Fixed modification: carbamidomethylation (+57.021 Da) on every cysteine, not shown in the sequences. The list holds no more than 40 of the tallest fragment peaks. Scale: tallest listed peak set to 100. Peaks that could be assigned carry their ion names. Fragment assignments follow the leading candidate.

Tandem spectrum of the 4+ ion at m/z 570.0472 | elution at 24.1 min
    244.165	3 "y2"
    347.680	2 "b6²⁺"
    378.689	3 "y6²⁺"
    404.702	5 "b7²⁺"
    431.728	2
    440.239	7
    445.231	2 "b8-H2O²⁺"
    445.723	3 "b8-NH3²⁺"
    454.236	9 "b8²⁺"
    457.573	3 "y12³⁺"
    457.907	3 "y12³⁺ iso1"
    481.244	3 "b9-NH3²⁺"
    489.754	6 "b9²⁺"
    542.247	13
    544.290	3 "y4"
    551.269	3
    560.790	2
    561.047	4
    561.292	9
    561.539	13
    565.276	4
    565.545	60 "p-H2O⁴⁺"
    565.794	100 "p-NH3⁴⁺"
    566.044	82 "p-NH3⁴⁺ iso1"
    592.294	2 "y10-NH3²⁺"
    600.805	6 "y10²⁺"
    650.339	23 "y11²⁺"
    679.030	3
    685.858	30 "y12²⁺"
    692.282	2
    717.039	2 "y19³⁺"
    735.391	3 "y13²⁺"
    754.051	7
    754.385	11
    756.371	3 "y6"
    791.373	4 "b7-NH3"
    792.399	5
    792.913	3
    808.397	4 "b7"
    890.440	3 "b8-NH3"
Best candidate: QDVHLTNVAVQKTSPDYHPK
Certainty: 90%
Modifications: none; Mass error: +2.1 ppm; Bonds covered: 9 of 19; Neutral mass: 2276.160 Da

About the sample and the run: Recorded for this sample: run type: standard. Ions fragmented via HCD. Source: synthetic peptides.